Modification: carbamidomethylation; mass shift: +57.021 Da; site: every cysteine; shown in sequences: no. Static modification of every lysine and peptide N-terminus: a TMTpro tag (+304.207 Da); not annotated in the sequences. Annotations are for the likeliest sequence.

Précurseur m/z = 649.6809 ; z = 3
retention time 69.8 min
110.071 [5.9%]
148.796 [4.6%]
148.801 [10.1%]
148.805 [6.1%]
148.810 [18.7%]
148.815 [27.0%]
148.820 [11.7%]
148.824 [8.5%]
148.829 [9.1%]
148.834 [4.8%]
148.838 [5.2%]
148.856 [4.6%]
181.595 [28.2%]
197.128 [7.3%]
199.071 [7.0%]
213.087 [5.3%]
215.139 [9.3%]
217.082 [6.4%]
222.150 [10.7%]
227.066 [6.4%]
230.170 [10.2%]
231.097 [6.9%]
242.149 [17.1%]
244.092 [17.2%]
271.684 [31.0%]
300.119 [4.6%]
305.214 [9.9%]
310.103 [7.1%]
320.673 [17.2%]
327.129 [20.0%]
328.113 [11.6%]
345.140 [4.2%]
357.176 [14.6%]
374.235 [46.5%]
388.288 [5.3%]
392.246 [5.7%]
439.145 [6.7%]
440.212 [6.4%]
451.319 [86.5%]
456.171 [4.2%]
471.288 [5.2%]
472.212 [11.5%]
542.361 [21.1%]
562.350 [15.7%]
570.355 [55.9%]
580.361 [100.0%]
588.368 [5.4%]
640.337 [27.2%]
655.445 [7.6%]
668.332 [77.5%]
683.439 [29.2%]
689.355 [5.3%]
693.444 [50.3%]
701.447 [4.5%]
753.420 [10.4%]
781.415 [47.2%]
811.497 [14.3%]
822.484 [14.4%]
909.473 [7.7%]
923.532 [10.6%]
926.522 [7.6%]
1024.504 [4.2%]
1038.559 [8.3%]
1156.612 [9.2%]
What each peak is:
* 451.32 = y1
* 580.36 = y2
* 693.44 = y3
* 822.48 = y4
* 923.53 = y5
* 1038.56 = y6
* 472.21 = b1
* 668.33 = b3
* 781.42 = b4
* 909.47 = b5
* 1024.50 = b6
* 562.35 = y2-H2O
* 471.29 = b2-H3PO4
* 570.36 = b3-H3PO4
* 683.44 = b4-H3PO4
* 811.50 = b5-H3PO4
* 926.52 = b6-H3PO4
* 1156.61 = b8-H3PO4
* 640.34 = a3
* 753.42 = a4
* 197.13 = int. PV
* 199.07 = int. DT-H2O
* 213.09 = int. TE-H2O
* 217.08 = int. DT
* 231.10 = int. TE
* 242.15 = int. LQ
* 244.09 = int. QD
* 327.13 = int. QDT-H2O
* 345.14 = int. QDT
* 357.18 = int. LQD
* 305.21 = tag ion
First choice: S[+79.9663]PVLQDTEIEK [99%]
Modified residues: phosphorylation on S1
Monoisotopic mass: 1946.0259 Da
Mass error: -2.6 ppm
Intensity explained: 66%
Cleavages seen: 9 of 10
Protein: E3 ubiquitin-protein ligase RNF168 (Rnf168, Q80XJ2)
Location: 262-272
Protein's organism: Mus musculus
Order taken from the database: P2-V3

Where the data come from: Taxonomy: Mus musculus. Experimental condition: strain: Collaborative Cross strains (mixed in multiplex); material: heart; treatment: fasted 6 hours; extract: Fe-NTA phosphopeptide enrichment; multiplexed samples: male and female mice of 58 Collaborative Cross strains plus pooled reference. Protein cleavage by trypsin. Fragmentation mode: HCD.